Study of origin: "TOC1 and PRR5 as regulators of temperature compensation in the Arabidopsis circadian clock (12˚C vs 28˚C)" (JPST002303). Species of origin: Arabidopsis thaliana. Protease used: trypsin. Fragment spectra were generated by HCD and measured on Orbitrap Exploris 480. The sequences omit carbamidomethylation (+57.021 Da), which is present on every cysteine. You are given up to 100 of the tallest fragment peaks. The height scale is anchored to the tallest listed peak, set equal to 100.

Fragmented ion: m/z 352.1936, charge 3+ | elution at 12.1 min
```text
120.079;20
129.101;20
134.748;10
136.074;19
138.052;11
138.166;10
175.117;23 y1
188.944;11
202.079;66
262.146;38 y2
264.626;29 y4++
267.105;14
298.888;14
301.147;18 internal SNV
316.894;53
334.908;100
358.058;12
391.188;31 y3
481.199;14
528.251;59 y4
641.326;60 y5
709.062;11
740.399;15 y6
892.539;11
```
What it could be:
1. ISNVIHESR 99%
Chemical formula: C44H75N15O15
Precursor error: +2.1 ppm
Explained intensity: 41%
Neutral mass: 1053.559 Da
Residues the ladder does not order: I1-N3